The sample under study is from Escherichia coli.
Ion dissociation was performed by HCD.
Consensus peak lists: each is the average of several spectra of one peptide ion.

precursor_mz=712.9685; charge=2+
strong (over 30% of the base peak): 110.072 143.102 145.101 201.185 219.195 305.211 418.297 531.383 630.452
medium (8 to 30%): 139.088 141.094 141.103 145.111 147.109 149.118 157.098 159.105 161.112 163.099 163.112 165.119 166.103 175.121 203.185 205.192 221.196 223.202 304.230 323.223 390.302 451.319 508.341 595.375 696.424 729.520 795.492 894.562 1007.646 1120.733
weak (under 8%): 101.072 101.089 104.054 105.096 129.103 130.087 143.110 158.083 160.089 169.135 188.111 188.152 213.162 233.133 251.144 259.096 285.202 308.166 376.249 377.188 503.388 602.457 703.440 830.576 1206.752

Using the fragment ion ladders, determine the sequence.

Given a precursor m/z of 712.9685 and a charge of 2+, the neutral mass equals 1423.922 Da.

y fragments, read from the C-terminus, starting with one water and one proton (19.018):
y1 451.319: +432.301 = K(+304.21)
y2 508.341: +57.022 = G
y3 595.375: +87.034 = S
y4 696.424: +101.049 = T
y5 795.492: +99.068 = V
y6 894.562: +99.070 = V
y7 1007.646: +113.084 = L/I
Beyond the last y ion, up to the whole peptide (MH+): 417.28 = L/I with the terminal +304.21

b ladder, read from the N-terminal end, beginning with a proton (1.007):
b1 418.297: +417.290 = L/I with the terminal +304.21
b2 531.383: +113.086 = L/I
b3 630.452: +99.069 = V
b4 729.520: +99.068 = V
b5 830.576: +101.056 = T
Taking water and the last b ion from MH+ leaves 576.34 = an unassigned stretch

With a calculated mass of 1423.922 Da, (+304.21)-IIVVTSGK(+304.21) is the matched peptide. Telling L from I takes more than these masses.

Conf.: very strong, 99%
Assigned peaks: 305.211 intact tag | 390.302 a(1) | 418.297 b(1) | 451.319 y(1) | 503.388 a(2) | 508.341 y(2) | 531.383 b(2) | 595.375 y(3) | 602.457 a(3) | 630.452 b(3) | 696.424 y(4) | 729.520 b(4) | 795.492 y(5) | 830.576 b(5) | 894.562 y(6) | 1007.646 y(7)